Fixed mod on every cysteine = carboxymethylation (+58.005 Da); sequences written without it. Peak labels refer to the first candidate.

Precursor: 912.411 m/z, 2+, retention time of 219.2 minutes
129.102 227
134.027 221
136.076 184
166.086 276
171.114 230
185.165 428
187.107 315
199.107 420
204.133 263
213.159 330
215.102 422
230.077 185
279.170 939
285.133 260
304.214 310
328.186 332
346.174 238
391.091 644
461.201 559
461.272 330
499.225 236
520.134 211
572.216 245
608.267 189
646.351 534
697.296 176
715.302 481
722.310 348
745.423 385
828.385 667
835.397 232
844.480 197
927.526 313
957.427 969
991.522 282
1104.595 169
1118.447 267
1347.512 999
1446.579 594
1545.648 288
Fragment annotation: 1347.512: b11; 957.427: b8; 279.170: y2; 828.385: b7; 391.091: int(CND); 1446.579: b12; 715.302: b6; 185.165: int(VL-28); 215.102: int(VD); 213.159: int(VL); 187.107: int(VD-28); 1545.648: b13; 166.086: y1; 1118.447: b9; 285.133: b2; 499.225: b4; 520.134: int(ECND); 230.077: int(ND); 697.296: b6-18
Suggested sequence: HFVDSELECNDVVLF
Probability: 0.99
Chemical formula: C81H118N18O28S
Matched intensity: 58%
Bonds covered: 10 of 14
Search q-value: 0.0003
Protein: Dynamin-like GTPase OPA1, mitochondrial (OPA1, U3DNY8)
Specificity: one end was not made by the enzyme

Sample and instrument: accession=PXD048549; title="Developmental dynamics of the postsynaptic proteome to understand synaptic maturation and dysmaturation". Species listed for the study: Callithrix jacchus and Mus musculus. Sample conditions: health: normal; time: adult; extract: postsynaptic density fraction. Protease for the digest: trypsin. For these measurements the instrument was Q Exactive HF-X and fragmentation was done by HCD.